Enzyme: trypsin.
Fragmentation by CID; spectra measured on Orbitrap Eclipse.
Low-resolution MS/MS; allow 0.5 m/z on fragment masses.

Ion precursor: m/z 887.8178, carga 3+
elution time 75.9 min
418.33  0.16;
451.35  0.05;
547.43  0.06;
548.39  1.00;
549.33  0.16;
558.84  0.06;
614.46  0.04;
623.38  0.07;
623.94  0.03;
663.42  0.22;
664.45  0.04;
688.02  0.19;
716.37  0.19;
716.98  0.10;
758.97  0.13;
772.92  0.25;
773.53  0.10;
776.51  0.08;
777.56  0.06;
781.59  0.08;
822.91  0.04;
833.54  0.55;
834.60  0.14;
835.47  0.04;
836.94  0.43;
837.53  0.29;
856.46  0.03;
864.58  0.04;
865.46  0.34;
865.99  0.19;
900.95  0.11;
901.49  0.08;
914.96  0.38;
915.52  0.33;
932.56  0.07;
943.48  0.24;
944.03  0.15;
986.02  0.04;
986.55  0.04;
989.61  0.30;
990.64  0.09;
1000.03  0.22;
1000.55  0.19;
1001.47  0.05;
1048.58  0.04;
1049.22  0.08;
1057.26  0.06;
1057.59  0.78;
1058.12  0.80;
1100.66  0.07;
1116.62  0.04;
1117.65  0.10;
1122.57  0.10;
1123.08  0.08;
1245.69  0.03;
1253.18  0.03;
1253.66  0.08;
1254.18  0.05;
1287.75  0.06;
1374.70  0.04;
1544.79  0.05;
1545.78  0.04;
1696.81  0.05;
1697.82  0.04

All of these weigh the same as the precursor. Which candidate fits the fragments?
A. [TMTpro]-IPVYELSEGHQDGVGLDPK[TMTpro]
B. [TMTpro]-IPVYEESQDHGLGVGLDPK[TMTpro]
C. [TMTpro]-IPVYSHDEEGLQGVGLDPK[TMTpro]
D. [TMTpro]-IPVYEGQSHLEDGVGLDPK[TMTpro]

C. The b and y ion matches total 17 for A, 17 for B, 31 for C and 17 for D.

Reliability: near certain, 99%
Assigned peaks:
548.39 → y2
1057.59 → b17++
833.54 → y5
836.94 → b12++
914.96 → b14++
865.46 → b13++
989.61 → y7
772.92 → b11++
943.48 → b15++ or y15++
1000.03 → b16++
663.42 → y3
716.37 → b10++
688.02 → b9++
418.33 → b1
549.33 → y2 13C
834.60 → y5 13C
1122.57 → y18++
1117.65 → y8
773.53 → y12++
990.64 → y7 13C
776.51 → y4
932.56 → y6
1100.66 → y8-NH3
1287.75 → y10
558.84 → b7++
451.35 → y1
1544.79 → b11
1048.58 → b17-H2O++
1116.62 → b7
614.46 → b3
1374.70 → b9
864.58 → b5
664.45 → y3 13C
1245.69 → b8
856.46 → b13-H2O++